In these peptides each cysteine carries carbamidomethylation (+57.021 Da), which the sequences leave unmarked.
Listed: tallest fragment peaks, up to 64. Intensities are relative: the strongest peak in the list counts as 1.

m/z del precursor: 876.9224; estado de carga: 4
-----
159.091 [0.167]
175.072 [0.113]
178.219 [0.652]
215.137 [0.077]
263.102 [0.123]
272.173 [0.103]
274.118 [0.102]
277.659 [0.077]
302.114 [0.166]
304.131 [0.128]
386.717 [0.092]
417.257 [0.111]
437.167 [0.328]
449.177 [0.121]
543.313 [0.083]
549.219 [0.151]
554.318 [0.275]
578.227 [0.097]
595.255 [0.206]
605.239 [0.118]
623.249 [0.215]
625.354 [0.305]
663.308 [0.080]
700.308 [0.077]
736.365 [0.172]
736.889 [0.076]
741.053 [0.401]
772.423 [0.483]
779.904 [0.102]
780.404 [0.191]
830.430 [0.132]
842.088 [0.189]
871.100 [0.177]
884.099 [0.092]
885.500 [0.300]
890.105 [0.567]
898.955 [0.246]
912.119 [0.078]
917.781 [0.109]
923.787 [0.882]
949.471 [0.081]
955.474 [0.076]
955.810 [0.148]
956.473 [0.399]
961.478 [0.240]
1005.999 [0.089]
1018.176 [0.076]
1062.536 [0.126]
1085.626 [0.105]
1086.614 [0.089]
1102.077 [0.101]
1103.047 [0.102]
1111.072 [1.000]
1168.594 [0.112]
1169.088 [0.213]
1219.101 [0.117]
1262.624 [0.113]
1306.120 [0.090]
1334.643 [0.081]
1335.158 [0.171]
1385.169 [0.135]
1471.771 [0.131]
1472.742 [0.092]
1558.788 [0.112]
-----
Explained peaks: 417.26 y2+, 554.32 y3+, 277.66 y3++, 625.35 y4+, 772.42 y5+, 386.72 y5++, 885.50 y6+, 1085.63 y8+, 543.31 y8++, 1471.77 y12+, 1558.79 y13+, 779.90 y13++, 830.43 y14++, 898.96 y15++, 956.47 y16++, 1006.00 y17++, 1062.54 y18++, 1111.07 y19++, 741.05 y19+++, 1168.59 y20++, 1219.10 y21++, 1262.62 y22++, 842.09 y22+++, 1306.12 y23++, 871.10 y23+++, 1334.64 y24++, 890.11 y24+++, 1385.17 y25++, 923.79 y25+++, 961.48 y26+++, 175.07 b2+, 437.17 b4+, 623.25 b5+, 1102.08 y19-H2O++, 304.13 b3-H2O+, 605.24 b5-H2O+, 595.26 a5+, 215.14 int. LT, 263.10 int. FD, 274.12 int. DW-CO, 302.11 int. DW, 159.09 immonium W, 780.40 y13++ isotope, 1169.09 y20++ isotope
Candidates:
#1 SSFDWLTGSSTDPLVDHTSPSSDSLLFAHK[+114.0429]R (99%)
Modifications: a diglycine remnant of ubiquitin on K30 | Molecular formula: C153H230N42O53 | Precursor error: +0.3 ppm | Matched intensity: 78% | Cleavages seen: 23 of 30 | Source protein: DNA-dependent protein kinase catalytic subunit (PRKDC, P78527)

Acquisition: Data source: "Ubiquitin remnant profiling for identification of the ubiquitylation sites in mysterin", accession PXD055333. Taxon: Homo sapiens. Sample conditions: strain: HEK293T; material: cells; genotype: mysterin RING finger mutant (H4014N) overexpression; extract: K-ε-GG ubiquitin remnant peptide enrichment. Proteolysis was carried out with trypsin. Acquisition details: instrument Orbitrap Fusion Lumos, fragmentation HCD.